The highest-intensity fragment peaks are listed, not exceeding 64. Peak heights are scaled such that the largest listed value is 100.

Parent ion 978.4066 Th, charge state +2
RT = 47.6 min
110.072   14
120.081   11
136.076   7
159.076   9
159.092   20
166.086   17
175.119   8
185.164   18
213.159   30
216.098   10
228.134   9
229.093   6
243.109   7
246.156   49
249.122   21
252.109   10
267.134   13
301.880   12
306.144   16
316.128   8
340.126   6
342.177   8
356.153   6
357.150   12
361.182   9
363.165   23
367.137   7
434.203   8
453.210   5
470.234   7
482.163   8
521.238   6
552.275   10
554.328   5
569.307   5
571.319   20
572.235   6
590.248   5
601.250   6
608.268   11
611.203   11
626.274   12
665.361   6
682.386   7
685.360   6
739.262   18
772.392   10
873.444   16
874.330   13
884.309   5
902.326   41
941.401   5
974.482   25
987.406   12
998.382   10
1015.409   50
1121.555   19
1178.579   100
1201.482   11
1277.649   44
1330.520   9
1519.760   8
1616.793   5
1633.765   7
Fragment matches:
m/z 166.09: y1 +F
m/z 267.13: y2 +T
m/z 626.27: y7
m/z 941.40: y9 +WE
m/z 252.11: b2 +HN
m/z 367.14: b3 +D
m/z 482.16: b4 +D
m/z 611.20: b5 +E
m/z 739.26: b6 +Q
m/z 902.33: b7 +Y
m/z 1015.41: b8 +I
m/z 1201.48: b9 +W
m/z 601.25: b9^2
m/z 1330.52: b10 +E
m/z 249.12: y2-H2O
m/z 306.14: y3-H2O
m/z 363.17: y4-H2O
m/z 434.20: y5-H2O
m/z 521.24: y6-H2O
m/z 608.27: y7-H2O
m/z 884.31: b7-H2O
m/z 998.38: b8-NH3
m/z 874.33: a7
m/z 159.08: SA internal
m/z 216.10: SAG internal
m/z 316.13: WE internal
m/z 110.07: immonium H
m/z 120.08: immonium F
m/z 136.08: immonium Y
m/z 159.09: immonium W
Best match: HNDDEQYIWESSAGGTF (0.99)
Modifications: none
Monoisotopic mass: 1954.7969 Da
Error: +0.9 ppm
Matched intensity: 45%
Bond coverage: 11 of 16
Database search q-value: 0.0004
Cleavage: one end was not made by the enzyme
Stretches of unproven order: H1-N2, S11-G15

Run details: The protease used was trypsin. The mass spectrometer used was Q Exactive, with HCD as the fragmentation method.